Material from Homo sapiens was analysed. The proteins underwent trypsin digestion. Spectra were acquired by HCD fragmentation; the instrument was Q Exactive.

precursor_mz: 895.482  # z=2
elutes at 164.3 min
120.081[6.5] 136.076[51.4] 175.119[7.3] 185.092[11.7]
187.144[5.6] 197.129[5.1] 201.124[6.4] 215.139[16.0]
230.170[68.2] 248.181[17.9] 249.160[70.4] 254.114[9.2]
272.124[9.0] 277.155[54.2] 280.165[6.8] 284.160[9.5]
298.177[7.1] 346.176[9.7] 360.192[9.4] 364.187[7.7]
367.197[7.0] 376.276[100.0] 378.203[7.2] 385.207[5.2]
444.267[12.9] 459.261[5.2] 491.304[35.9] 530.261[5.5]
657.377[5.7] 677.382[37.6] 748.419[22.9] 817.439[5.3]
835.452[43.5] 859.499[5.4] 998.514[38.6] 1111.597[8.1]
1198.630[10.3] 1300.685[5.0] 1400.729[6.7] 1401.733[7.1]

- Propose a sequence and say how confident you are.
  LYITTSLYSAWDK[+229.1629]
Est. probability: 99%

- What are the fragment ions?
  - 136.076: immonium Y
- 187.144: internal-IT-28
- 197.129: internal-IT-18
- 201.124: internal-SL
- 215.139: internal-IT
- 230.170: tag ion
- 249.160: a2
- 277.155: b2
- 346.176: internal-SLY-18
- 360.192: internal-YIT-18
- 364.187: internal-SLY
- 376.276: y1
- 378.203: internal-YIT
- 491.304: y2
- 677.382: y3
- 748.419: y4
- 817.439: y5-18
- 835.452: y5
- 998.514: y6
- 1111.597: y7
- 1198.630: y8
- 1400.729: y10
- 1401.733: y10 iso1

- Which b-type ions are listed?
  b2.